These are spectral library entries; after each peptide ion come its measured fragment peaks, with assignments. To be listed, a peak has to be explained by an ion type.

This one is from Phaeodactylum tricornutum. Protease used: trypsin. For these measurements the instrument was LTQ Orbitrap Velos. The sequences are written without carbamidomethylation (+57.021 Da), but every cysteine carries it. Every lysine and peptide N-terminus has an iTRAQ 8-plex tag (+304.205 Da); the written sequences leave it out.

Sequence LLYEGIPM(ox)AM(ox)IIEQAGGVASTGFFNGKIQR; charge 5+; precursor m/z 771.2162
<pre>
MZ=993.588 | h=1000 | id=b6,
MZ=815.453 | h=986 | id=y12^2,
MZ=954.162 | h=876 | id=y24^3 iso1,
MZ=880.502 | h=856 | id=b5,
MZ=780.433 | h=603 | id=y11^2 iso1,
MZ=779.933 | h=564 | id=y11^2,
MZ=922.008 | h=538 | id=y15^2,
MZ=953.828 | h=418 | id=y24^3,
MZ=685.894 | h=381 | id=y9^2,
MZ=736.421 | h=243 | id=y10^2,
MZ=893.499 | h=208 | id=y14^2,
MZ=531.374 | h=206 | id=b2,
MZ=957.525 | h=201 | id=y16^2,
MZ=694.440 | h=179 | id=b3,
MZ=576.250 | h=151 | id=int PM(ox)AM(ox)I,
MZ=418.291 | h=147 | id=b1,
MZ=136.076 | h=147 | id=imm Y,
MZ=689.330 | h=127 | id=int PM(ox)AM(ox)II,
MZ=463.167 | h=124 | id=int PM(ox)AM(ox),
MZ=657.384 | h=109 | id=y8^2,
MZ=864.998 | h=90 | id=y13^2,
MZ=823.482 | h=87 | id=b4,
MZ=316.132 | h=82 | id=int PM(ox)A,
MZ=1086.070 | h=75 | id=y18^2,
MZ=102.055 | h=75 | id=imm E,
MZ=245.095 | h=73 | id=int PM(ox),
MZ=305.209 | h=68 | id=intact tag,
MZ=583.845 | h=64 | id=y7^2,
MZ=258.107 | h=54 | id=int EQ,
MZ=921.487 | h=54 | id=y23^3,
MZ=350.135 | h=50 | id=int YEG,
MZ=240.098 | h=49 | id=int EQ-H2O,
MZ=101.071 | h=48 | id=imm Q
</pre>
P(correct): 0.99

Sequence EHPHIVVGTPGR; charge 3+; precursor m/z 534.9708
<pre>
MZ=685.398 | h=1000 | id=y7,
MZ=403.214 | h=829 | id=b4^2,
MZ=571.309 | h=772 | id=b2,
MZ=798.482 | h=659 | id=y8,
MZ=235.119 | h=538 | id=int HP,
MZ=434.251 | h=497 | id=b1,
MZ=586.331 | h=494 | id=y6,
MZ=487.262 | h=363 | id=y5,
MZ=459.757 | h=349 | id=b5^2,
MZ=207.124 | h=306 | id=int HP-CO,
MZ=110.071 | h=297 | id=imm H,
MZ=543.314 | h=287 | id=a2,
MZ=312.167 | h=210 | id=y3-NH3,
MZ=509.290 | h=183 | id=b6^2,
MZ=935.542 | h=158 | id=y9,
MZ=286.158 | h=157 | id=b2^2,
MZ=516.800 | h=151 | id=y10^2,
MZ=175.119 | h=133 | id=y1,
MZ=468.274 | h=127 | id=y9^2,
MZ=329.192 | h=90 | id=y3,
MZ=348.202 | h=79 | id=int PHI,
MZ=1032.596 | h=73 | id=y10,
MZ=805.424 | h=71 | id=b4,
MZ=334.684 | h=59 | id=b3^2,
MZ=157.097 | h=59 | id=int VG,
MZ=251.149 | h=57 | id=int HI,
MZ=223.155 | h=49 | id=int HI-CO,
MZ=668.367 | h=48 | id=b3,
MZ=558.824 | h=47 | id=b7^2,
MZ=628.853 | h=45 | id=b9-H2O^2,
MZ=406.256 | h=42 | id=a1,
MZ=576.325 | h=35 | id=y11-H2O^2,
MZ=430.238 | h=34 | id=y4,
MZ=350.216 | h=27 | id=int HIV,
MZ=667.386 | h=26 | id=y7-H2O,
MZ=185.165 | h=26 | id=int IV-CO,
MZ=553.296 | h=24 | id=b2-H2O,
MZ=213.158 | h=23 | id=int IV
</pre>
P(correct): 0.99

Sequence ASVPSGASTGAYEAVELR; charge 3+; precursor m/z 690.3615
<pre>
MZ=562.347 | h=1000 | id=b3,
MZ=136.075 | h=798 | id=imm Y,
MZ=1007.515 | h=630 | id=y9,
MZ=305.209 | h=608 | id=intact tag,
MZ=175.119 | h=595 | id=y1,
MZ=879.451 | h=554 | id=y7,
MZ=961.513 | h=542 | id=b8,
MZ=587.352 | h=444 | id=y5,
MZ=874.492 | h=426 | id=b7,
MZ=716.396 | h=408 | id=y6,
MZ=803.449 | h=389 | id=b6,
MZ=1108.552 | h=310 | id=y10,
MZ=212.102 | h=285 | id=int TGA-H2O,
MZ=544.339 | h=254 | id=b3-H2O,
MZ=288.203 | h=225 | id=y2,
MZ=950.478 | h=224 | id=y8,
MZ=445.262 | h=213 | id=b2-H2O,
MZ=376.243 | h=208 | id=b1,
MZ=1062.556 | h=207 | id=b9,
MZ=463.276 | h=188 | id=b2,
MZ=230.112 | h=182 | id=int TGA
</pre>
P(correct): 0.99

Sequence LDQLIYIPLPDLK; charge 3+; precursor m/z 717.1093
<pre>
MZ=776.479 | h=1000 | id=y4,
MZ=887.548 | h=988 | id=b5,
MZ=774.464 | h=972 | id=b4,
MZ=986.618 | h=793 | id=y6,
MZ=136.076 | h=759 | id=imm Y,
MZ=1050.612 | h=715 | id=b6,
MZ=661.380 | h=490 | id=b3,
MZ=388.744 | h=489 | id=y4^2,
MZ=451.316 | h=401 | id=y1,
MZ=564.399 | h=364 | id=y2,
MZ=183.149 | h=340 | id=int IP-CO,
MZ=1163.699 | h=230 | id=b7,
MZ=211.145 | h=228 | id=int IP,
MZ=533.323 | h=205 | id=b2,
MZ=679.428 | h=182 | id=y3,
MZ=305.210 | h=155 | id=intact tag,
MZ=213.087 | h=137 | id=int PD,
MZ=418.294 | h=117 | id=b1,
MZ=1022.618 | h=60 | id=a6,
MZ=326.171 | h=56 | id=int LPD,
MZ=493.807 | h=55 | id=y6^2,
MZ=185.093 | h=48 | id=int PD-CO,
MZ=244.094 | h=43 | id=int DQ,
MZ=859.559 | h=40 | id=a5,
MZ=357.178 | h=37 | id=int DQL,
MZ=445.291 | h=37 | id=y5^2,
MZ=101.071 | h=36 | id=imm Q,
MZ=227.175 | h=25 | id=int LI,
MZ=1262.771 | h=25 | id=y8
</pre>
P(correct): 0.99

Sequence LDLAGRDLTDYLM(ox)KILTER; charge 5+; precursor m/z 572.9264
<pre>
MZ=687.877 | h=1000 | id=b10^2,
MZ=769.409 | h=789 | id=b11^2,
MZ=605.857 | h=646 | id=y7^2,
MZ=532.339 | h=443 | id=y6^2,
MZ=136.075 | h=363 | id=imm Y,
MZ=518.292 | h=343 | id=y4,
MZ=825.951 | h=269 | id=b12^2,
MZ=631.377 | h=235 | id=y5,
MZ=560.526 | h=197 | id=prec-CH4SO^5 iso2,
MZ=744.084 | h=184 | id=b14^3,
MZ=560.325 | h=173 | id=prec-CH4SO^5 iso1,
MZ=533.320 | h=169 | id=b2,
MZ=662.399 | h=148 | id=y8^2,
MZ=739.069 | h=143 | id=y16^3,
MZ=405.209 | h=122 | id=y3,
MZ=560.123 | h=94 | id=prec-CH4SO^5,
MZ=418.293 | h=84 | id=b1,
MZ=715.394 | h=81 | id=y15^3,
MZ=580.339 | h=78 | id=int M(ox)K,
MZ=630.404 | h=75 | id=y8-CH4SO^2,
MZ=815.107 | h=64 | id=y18^3,
MZ=579.845 | h=57 | id=b8^2,
MZ=646.405 | h=45 | id=b3,
MZ=678.874 | h=38 | id=b10-H2O^2,
MZ=853.142 | h=36 | id=b17^3,
MZ=816.943 | h=35 | id=b12-H2O^2,
MZ=175.119 | h=35 | id=y1,
MZ=743.935 | h=33 | id=y9^2,
MZ=899.474 | h=33 | id=b13^2,
MZ=441.934 | h=27 | id=y8^3,
MZ=404.244 | h=24 | id=y7^3,
MZ=329.153 | h=22 | id=int GRD,
MZ=760.905 | h=21 | id=b11-NH3^2
</pre>
P(correct): 0.99